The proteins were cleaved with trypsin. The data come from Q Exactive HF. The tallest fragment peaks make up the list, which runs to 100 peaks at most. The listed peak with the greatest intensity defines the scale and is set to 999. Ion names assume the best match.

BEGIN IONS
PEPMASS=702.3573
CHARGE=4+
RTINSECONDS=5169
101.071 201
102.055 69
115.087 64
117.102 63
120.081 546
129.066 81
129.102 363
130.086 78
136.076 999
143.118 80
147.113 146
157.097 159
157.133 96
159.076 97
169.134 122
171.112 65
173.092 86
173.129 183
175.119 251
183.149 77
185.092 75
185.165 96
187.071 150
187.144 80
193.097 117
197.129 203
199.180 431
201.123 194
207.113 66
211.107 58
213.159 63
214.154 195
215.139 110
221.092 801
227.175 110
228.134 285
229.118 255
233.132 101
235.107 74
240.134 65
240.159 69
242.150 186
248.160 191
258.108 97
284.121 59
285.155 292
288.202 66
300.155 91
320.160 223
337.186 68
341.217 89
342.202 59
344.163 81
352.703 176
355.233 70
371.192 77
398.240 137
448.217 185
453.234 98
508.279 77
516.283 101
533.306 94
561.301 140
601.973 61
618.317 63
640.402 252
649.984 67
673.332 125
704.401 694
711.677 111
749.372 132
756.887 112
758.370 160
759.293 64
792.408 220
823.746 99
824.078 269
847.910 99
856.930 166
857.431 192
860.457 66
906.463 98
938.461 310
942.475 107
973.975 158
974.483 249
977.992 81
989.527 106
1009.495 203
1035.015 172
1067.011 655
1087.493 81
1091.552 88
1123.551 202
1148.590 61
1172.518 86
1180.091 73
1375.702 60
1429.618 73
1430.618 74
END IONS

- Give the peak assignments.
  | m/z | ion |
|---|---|
| 147.113 | y1 |
| 248.160 | y2 |
| 508.279 | y4 |
| 704.401 | y6 |
| 352.703 | y6++ |
| 989.527 | y9 |
| 1375.702 | y12 |
| 756.887 | y13++ |
| 792.408 | y14++ |
| 856.930 | y15++ |
| 938.461 | y16++ |
| 973.975 | y17++ |
| 1009.495 | y18++ |
| 673.332 | y18+++ |
| 1067.011 | y19++ |
| 711.677 | y19+++ |
| 1123.551 | y20++ |
| 749.372 | y20+++ |
| 1180.091 | y21++ |
| 221.092 | b2 |
| 320.160 | b3 |
| 448.217 | b4 |
| 561.301 | b5 |
| 860.457 | b8 |
| 129.102 | y1-H2O |
| 130.086 | y1-NH3 |
| 640.402 | y6-CH4SO |
| 906.463 | y16-CH4SO++ |
| 1035.015 | y19-CH4SO++ |
| 1091.552 | y20-CH4SO++ |
| 193.097 | a2 |
| 533.306 | a5 |
| 157.097 | internal GV |
| 159.076 | internal DA-CO |
| 169.134 | internal VP-CO |
| 187.071 | internal DA |
| 187.144 | internal IT-CO |
| 197.129 | internal VP |
| 199.180 | internal LI-CO |
| 201.123 | internal ID-CO |
| 207.113 | internal AY-CO |
| 214.154 | internal QL-CO |
| 215.139 | internal IT |
| 227.175 | internal LI |
| 228.134 | internal VQ |
| 229.118 | internal ID |
| 235.107 | internal AY |
| 242.150 | internal QL |
| 258.108 | internal DAA |
| 285.155 | internal GVQ |
| 300.155 | internal IDA |
| 341.217 | internal VQL |
| 342.202 | internal LID |
| 344.163 | internal PVM(ox) |
| 355.233 | internal QLI |
| 371.192 | internal IDAA |
| 398.240 | internal GVQL |
| 101.071 | immonium Q |
| 102.055 | immonium E |
| 136.076 | immonium Y |
| 857.431 | y15++ isotope |
| 974.483 | y17++ isotope |

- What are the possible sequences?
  {"YGVQLIDAAYEAHEEKGEVPVM(ox)ITK": 0.99}

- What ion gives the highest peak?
  The peak at m/z 136.076 is immonium Y: the immonium ion of tyrosine.

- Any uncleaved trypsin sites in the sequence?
  1, after K16.